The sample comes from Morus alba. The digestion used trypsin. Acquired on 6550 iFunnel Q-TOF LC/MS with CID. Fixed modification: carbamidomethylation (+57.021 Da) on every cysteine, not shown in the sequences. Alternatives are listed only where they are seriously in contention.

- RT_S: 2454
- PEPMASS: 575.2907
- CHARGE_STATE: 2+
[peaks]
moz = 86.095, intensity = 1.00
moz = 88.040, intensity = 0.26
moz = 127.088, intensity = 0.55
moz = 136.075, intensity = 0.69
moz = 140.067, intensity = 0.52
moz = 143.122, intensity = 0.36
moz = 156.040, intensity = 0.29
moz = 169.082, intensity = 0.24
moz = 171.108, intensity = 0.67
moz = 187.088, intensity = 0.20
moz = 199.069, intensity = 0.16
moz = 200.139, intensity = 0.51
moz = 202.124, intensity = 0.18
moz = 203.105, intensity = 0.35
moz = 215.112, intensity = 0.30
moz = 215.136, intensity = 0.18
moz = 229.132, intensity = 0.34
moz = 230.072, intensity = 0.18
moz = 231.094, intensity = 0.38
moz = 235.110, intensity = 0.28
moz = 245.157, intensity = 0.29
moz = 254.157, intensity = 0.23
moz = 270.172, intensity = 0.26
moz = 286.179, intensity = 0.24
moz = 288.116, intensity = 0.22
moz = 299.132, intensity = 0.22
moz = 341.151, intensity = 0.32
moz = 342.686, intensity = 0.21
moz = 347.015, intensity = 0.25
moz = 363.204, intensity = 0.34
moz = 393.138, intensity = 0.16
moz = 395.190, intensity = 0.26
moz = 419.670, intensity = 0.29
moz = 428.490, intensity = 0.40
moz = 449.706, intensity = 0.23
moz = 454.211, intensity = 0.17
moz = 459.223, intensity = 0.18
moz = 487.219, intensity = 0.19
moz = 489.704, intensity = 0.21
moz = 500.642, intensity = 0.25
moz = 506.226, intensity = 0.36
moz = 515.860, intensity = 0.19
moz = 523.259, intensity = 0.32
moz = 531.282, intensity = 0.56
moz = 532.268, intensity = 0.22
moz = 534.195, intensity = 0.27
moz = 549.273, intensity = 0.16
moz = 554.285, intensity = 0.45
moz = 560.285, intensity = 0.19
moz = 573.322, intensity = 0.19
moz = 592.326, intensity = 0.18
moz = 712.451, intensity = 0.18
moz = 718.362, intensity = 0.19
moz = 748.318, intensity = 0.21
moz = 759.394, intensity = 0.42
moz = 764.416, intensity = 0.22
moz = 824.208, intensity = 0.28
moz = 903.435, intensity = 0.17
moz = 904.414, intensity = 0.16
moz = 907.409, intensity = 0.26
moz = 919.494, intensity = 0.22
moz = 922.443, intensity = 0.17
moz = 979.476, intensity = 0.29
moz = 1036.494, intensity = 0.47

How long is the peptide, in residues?
11 amino acid residues.

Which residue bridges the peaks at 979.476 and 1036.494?
A difference of 57.018 is observed; it matches glycine (G), residue mass 57.021.

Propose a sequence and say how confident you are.
LGGYDIPAESK
Match confidence: 99%

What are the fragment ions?
m/z 86.095: imm. L/I
m/z 88.040: imm. D
m/z 136.075: imm. Y
m/z 200.139: a3
m/z 506.226: b5
m/z 531.282: y5
m/z 759.394: y7
m/z 922.443: y8
m/z 979.476: y9
m/z 1036.494: y10

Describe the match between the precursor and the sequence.
The calculated m/z equals 575.2930; accordingly, the error equals -3.9 ppm.